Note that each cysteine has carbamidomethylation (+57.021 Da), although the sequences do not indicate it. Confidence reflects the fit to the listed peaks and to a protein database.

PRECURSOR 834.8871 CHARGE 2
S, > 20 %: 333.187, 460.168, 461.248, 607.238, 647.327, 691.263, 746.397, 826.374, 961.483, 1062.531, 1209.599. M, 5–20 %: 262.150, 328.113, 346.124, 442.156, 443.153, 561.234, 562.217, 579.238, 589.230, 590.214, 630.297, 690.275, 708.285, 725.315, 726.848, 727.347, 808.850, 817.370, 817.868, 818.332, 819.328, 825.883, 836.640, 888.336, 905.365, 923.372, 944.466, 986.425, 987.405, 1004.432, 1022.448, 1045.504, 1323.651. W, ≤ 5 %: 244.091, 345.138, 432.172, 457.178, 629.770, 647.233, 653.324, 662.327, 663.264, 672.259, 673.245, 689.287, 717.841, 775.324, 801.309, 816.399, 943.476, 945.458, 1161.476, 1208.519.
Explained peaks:
262.150 → y2 +SR
333.187 → y3 +A
461.248 → y4 +Q
647.327 → y5 +W
746.397 → y6 +V
961.483 → y8 +QS
1062.531 → y9 +T
1209.599 → y10 +F
1323.651 → y11 +N
662.327 → y11 2+
726.848 → y12 2+ +E
346.124 → b3 +DTE
460.168 → b4 +N
607.238 → b5 +F
708.285 → b6 +T
923.372 → b8 +QS
1022.448 → b9 +V
1208.519 → b10 +W
630.297 → y5-NH3
816.399 → y7-NH3
943.476 → y8-H2O
944.466 → y8-NH3
1045.504 → y9-NH3
653.324 → y11-H2O 2+
717.841 → y12-H2O 2+
328.113 → b3-H2O
442.156 → b4-H2O
589.230 → b5-H2O
590.214 → b5-NH3
690.275 → b6-H2O
691.263 → b6-NH3
818.332 → b7-H2O
819.328 → b7-NH3
905.365 → b8-H2O
1004.432 → b9-H2O
432.172 → a4
579.238 → a5
825.883 → parent-H2O 2+
826.374 → parent-NH3 2+
244.091 → int EN
345.138 → int TEN
727.347 → y12 2+ 13C
Rank 1: DTENFTQSVWQASR
Certainty: 0.99
Could also be: none found
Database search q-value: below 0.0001; Observed mass: 1667.760 Da

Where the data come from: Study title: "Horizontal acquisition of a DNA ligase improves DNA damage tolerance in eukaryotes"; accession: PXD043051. Sample: Adineta vaga. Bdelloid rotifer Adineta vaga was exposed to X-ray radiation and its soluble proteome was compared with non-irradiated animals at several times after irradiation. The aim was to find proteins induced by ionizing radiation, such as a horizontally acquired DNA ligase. enzyme=trypsin. Measurements were performed with timsTOF Pro as the instrument.